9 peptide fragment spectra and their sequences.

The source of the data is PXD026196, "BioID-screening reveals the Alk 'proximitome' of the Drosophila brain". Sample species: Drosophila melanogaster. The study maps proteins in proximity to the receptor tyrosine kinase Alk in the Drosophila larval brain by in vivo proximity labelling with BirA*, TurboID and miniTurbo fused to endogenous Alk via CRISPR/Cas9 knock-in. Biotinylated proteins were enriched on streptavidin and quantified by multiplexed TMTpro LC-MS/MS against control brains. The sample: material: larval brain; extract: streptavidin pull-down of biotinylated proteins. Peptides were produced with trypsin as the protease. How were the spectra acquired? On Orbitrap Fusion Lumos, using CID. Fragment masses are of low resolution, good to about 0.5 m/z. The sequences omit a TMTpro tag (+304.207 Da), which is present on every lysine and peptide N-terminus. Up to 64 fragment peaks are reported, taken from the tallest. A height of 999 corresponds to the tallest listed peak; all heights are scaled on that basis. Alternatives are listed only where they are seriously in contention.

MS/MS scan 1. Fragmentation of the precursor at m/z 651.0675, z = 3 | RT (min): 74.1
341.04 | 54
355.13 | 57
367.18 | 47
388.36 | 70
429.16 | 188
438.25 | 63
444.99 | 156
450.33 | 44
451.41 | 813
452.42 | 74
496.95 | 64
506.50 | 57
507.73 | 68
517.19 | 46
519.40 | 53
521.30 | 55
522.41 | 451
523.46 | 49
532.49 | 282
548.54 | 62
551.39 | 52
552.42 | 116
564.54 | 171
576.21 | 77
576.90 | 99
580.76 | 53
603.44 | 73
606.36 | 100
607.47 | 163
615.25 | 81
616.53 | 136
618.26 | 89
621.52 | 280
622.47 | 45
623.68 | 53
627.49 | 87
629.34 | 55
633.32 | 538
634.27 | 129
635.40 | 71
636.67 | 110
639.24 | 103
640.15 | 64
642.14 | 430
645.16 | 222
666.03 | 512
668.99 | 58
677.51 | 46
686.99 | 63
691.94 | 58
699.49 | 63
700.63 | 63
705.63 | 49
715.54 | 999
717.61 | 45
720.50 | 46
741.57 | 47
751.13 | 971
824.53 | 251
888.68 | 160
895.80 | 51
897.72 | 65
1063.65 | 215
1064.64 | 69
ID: YVSGIPAAPAVVAK
Assignment confidence: very likely
Alternatives: none
Modifications: only the fixed ones | Matched intensity: 62% | Observed mass: 1950.181 Da
Labelled peaks: {"715.54": "b12++", "751.13": "b13++", "451.41": "y1", "666.03": "b11++", "522.41": "y2", "532.49": "b8++", "621.52": "y3", "824.53": "b5", "645.16": "precursor-H2O+++", "1063.65": "b8", "564.54": "y9++", "607.47": "b10-H2O++", "888.68": "y6", "444.99": "y6++", "616.53": "b10++", "452.42": "y1 13C", "603.44": "y3-H2O", "1064.64": "b8 13C", "496.95": "b7++", "720.50": "y4", "622.47": "y3 13C"}

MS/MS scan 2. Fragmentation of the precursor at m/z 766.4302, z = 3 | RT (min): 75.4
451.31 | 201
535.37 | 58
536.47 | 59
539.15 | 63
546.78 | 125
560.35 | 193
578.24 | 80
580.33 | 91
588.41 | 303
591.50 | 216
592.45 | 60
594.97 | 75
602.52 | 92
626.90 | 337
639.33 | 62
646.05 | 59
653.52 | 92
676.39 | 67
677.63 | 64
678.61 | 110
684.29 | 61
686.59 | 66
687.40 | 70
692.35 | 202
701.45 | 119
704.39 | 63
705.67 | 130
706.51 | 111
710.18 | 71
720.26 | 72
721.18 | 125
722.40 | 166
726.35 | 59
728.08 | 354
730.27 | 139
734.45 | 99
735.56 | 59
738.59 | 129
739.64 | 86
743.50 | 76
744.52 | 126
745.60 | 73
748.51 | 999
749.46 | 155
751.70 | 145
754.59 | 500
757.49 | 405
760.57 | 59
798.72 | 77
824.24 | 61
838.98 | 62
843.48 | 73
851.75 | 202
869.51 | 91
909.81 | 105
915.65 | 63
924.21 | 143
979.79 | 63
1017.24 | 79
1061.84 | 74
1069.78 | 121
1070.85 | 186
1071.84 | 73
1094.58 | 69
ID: QTSSTTSLAAMAAALHK
Assignment confidence: very likely
Alternatives: none
Modifications: only the fixed ones | Matched intensity: 30% | Observed mass: 2296.269 Da
Labelled peaks: {"754.59": "b13-H2O++ or y4-H2O", "728.08": "b12++", "626.90": "b10++", "588.41": "y2", "591.50": "b9++", "692.35": "b11++", "451.31": "y1", "924.21": "b16++ or y16-H2O++", "546.78": "b8-H2O++", "701.45": "y3", "843.48": "y5", "838.98": "y14++"}

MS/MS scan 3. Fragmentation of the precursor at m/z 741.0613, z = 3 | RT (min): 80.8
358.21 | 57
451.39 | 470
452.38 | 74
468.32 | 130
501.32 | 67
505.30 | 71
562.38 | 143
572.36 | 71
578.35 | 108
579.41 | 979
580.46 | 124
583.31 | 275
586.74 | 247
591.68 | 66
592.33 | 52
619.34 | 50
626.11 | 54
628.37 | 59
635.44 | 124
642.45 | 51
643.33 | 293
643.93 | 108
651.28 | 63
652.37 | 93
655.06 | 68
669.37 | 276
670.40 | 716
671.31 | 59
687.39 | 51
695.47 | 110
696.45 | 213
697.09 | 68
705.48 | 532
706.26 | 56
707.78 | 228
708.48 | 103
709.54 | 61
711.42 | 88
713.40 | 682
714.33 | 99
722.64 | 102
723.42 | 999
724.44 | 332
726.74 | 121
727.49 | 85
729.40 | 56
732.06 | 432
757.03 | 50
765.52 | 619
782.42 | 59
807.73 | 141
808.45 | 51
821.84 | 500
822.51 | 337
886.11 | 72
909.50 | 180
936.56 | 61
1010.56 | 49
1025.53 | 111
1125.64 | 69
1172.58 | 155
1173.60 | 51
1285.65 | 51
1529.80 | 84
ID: NAEYDQFLEDIQK
Assignment confidence: near certain
Alternatives: none
Modifications: only the fixed ones | Matched intensity: 38% | Observed mass: 2220.162 Da
Labelled peaks: {"579.41": "y2", "765.52": "b10++", "821.84": "b11++", "451.39": "y1", "643.33": "b8++", "586.74": "b7++", "707.78": "b9++", "1172.58": "b7", "562.38": "y2-NH3", "807.73": "y4", "580.46": "y2 13C", "1025.53": "b6", "711.42": "y9-H2O++", "1529.80": "b10", "452.38": "y1 13C", "886.11": "b12++", "936.56": "y5", "782.42": "b4", "1285.65": "b8", "1173.60": "b7 13C", "619.34": "b3"}

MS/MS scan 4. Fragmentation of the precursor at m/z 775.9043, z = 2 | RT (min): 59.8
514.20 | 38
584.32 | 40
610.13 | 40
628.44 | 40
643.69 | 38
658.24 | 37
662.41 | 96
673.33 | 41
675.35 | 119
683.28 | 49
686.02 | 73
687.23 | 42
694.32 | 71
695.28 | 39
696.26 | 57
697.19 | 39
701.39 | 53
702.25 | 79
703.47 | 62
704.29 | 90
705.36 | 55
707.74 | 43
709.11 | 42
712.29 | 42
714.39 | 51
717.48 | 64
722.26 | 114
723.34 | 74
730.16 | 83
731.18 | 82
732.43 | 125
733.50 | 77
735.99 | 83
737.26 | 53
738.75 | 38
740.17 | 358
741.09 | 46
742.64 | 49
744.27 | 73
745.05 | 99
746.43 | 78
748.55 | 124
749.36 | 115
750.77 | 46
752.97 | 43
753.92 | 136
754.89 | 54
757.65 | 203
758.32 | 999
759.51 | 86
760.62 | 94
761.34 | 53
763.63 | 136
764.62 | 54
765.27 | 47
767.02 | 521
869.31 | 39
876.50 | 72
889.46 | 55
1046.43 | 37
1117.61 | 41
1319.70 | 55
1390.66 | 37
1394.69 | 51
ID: EIDVDAVASDGR
Assignment confidence: very likely
Alternatives: none
Modifications: only the fixed ones | Matched intensity: 18% | Observed mass: 1549.794 Da
Labelled peaks: {"767.02": "precursor-H2O++", "675.35": "y7", "662.41": "b3", "876.50": "b5", "889.46": "y9", "1319.70": "b10", "761.34": "b4", "658.24": "y7-NH3", "1046.43": "b7"}

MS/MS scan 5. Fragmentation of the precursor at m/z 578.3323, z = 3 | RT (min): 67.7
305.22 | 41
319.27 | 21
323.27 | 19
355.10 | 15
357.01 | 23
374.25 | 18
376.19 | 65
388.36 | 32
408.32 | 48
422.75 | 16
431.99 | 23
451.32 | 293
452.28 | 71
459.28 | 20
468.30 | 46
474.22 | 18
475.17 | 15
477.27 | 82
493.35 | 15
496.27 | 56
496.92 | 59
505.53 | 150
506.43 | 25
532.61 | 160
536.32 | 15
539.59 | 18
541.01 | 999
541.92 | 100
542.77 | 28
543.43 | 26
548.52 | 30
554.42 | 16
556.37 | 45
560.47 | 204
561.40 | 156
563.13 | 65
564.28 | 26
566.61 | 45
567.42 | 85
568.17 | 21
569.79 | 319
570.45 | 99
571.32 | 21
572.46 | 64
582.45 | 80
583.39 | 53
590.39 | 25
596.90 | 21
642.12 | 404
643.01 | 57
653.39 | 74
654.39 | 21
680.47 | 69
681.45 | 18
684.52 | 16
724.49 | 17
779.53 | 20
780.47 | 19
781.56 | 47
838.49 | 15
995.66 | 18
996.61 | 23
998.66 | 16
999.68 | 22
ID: YPLTTEAAMK
Assignment confidence: very likely
Alternatives: none
Modifications: only the fixed ones | Matched intensity: 47% | Observed mass: 1731.975 Da
Labelled peaks: {"541.01": "b7++", "642.12": "b9++", "451.32": "y1", "505.53": "b6++", "567.42": "b8-H2O++", "582.45": "y2", "653.39": "y3", "452.28": "y1 13C", "468.30": "b1", "654.39": "y3 13C", "779.53": "b4"}

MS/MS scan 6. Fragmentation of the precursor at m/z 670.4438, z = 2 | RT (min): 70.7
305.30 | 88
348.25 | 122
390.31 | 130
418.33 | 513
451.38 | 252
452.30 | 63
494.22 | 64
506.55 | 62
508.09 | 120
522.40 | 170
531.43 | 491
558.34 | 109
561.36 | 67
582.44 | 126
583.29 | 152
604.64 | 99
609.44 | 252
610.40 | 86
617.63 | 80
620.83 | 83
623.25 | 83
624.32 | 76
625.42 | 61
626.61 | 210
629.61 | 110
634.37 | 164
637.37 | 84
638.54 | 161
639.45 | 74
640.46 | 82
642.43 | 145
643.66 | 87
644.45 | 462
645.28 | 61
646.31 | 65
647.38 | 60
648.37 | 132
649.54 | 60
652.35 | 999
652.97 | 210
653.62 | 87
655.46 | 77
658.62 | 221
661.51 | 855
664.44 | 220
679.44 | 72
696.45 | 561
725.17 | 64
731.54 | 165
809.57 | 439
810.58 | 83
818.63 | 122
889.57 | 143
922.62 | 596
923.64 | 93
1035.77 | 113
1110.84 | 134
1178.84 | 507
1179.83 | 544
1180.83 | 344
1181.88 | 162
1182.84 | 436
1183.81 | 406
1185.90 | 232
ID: LLLSSAK
Assignment confidence: near certain
Alternatives: none
Modifications: only the fixed ones | Matched intensity: 43% | Observed mass: 1338.873 Da
Labelled peaks: {"661.51": "precursor-H2O++", "922.62": "y6", "696.45": "y4", "418.33": "b1", "531.43": "b2", "644.45": "b3", "809.57": "y5", "451.38": "y1", "609.44": "y3", "522.40": "y2", "731.54": "b4", "889.57": "b6", "390.31": "a1", "818.63": "b5", "923.64": "y6 13C", "610.40": "y3 13C", "810.58": "y5 13C", "679.44": "y4-NH3", "452.30": "y1 13C", "645.28": "b3 13C"}

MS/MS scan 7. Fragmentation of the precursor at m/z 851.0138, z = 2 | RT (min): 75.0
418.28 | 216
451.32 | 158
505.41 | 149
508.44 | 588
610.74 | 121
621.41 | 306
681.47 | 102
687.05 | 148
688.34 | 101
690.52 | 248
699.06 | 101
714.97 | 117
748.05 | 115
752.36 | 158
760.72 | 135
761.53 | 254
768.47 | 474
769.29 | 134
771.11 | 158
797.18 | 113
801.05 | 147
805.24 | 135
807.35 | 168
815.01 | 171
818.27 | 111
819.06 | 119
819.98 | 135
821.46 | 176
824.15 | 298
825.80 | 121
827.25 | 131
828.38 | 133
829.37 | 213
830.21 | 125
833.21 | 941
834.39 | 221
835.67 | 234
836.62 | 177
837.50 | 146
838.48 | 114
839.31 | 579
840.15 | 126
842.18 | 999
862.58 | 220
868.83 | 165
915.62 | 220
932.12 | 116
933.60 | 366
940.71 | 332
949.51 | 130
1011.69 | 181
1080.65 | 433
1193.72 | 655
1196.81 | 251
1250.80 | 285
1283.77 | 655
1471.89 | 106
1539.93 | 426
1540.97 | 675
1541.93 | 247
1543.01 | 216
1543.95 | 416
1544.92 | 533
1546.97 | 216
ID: LSGQATAFLGK
Assignment confidence: near certain
Alternatives: none
Modifications: only the fixed ones | Matched intensity: 43% | Observed mass: 1700.013 Da
Labelled peaks: {"842.18": "precursor-H2O++", "1193.72": "b9", "1283.77": "y10", "508.44": "y2", "768.47": "y4", "1080.65": "b8", "933.60": "b7", "940.71": "y6", "621.41": "y3", "1250.80": "b10", "761.53": "b5", "1196.81": "y9", "690.52": "b4", "862.58": "b6", "915.62": "b7-H2O", "418.28": "b1", "1011.69": "y7", "451.32": "y1", "505.41": "b2", "769.29": "y4 13C"}

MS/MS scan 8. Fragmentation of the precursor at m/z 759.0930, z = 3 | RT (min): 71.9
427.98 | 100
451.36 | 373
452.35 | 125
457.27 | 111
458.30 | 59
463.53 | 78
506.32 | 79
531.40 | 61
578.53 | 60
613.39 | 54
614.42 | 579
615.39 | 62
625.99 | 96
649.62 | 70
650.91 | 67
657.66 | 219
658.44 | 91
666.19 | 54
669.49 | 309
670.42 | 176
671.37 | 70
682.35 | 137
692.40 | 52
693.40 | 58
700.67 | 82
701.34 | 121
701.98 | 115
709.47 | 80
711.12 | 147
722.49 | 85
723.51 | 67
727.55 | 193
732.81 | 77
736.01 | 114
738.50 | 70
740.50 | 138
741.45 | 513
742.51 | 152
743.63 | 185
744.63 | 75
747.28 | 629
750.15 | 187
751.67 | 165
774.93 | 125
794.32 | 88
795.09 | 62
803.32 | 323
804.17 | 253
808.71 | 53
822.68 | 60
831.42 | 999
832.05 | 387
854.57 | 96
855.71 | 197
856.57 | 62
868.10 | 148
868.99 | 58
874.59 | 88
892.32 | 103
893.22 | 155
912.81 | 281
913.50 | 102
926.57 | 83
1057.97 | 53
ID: IISM(ox)QQGGDLGQIYK
Assignment confidence: near certain
Alternatives: none
Modifications: oxidation on M4 | Matched intensity: 34% | Observed mass: 2274.257 Da
Labelled peaks: {"831.42": "b13++", "614.42": "y2", "451.36": "y1", "855.71": "y4", "727.55": "y3", "711.12": "b11++", "682.35": "b10++", "452.35": "y1 13C", "774.93": "b12++", "701.98": "b11-H2O++", "625.99": "b9++", "709.47": "y3-H2O", "615.39": "y2 13C", "856.57": "y4 13C", "531.40": "b2", "822.68": "b13-H2O++"}

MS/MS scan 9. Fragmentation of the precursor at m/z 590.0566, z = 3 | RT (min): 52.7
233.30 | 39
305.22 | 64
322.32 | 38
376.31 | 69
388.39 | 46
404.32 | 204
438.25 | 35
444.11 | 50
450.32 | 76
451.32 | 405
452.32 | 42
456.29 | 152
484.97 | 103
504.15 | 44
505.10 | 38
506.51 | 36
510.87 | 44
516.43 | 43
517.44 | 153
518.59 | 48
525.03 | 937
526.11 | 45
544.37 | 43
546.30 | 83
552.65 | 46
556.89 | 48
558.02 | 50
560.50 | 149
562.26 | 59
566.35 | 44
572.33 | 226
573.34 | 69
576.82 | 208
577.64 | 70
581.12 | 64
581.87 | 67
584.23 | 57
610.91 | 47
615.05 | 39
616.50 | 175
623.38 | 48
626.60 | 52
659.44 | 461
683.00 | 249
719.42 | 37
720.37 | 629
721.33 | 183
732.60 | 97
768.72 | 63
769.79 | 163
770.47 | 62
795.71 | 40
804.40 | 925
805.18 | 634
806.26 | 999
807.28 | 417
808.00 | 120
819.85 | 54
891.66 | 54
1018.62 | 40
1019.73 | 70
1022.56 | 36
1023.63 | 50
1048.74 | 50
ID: VLVKPGDK
Assignment confidence: near certain
Alternatives: none
Modifications: only the fixed ones | Matched intensity: 40% | Observed mass: 1767.148 Da
Labelled peaks: {"525.03": "b4++", "720.37": "y4", "659.44": "b7++", "451.32": "y1", "683.00": "y7++", "576.82": "y5++", "404.32": "b1", "721.33": "y4 13C", "616.50": "b3", "517.44": "b2", "376.31": "a1", "626.60": "y6++", "1048.74": "b4", "518.59": "b2 13C", "623.38": "y3", "566.35": "y2", "452.32": "y1 13C"}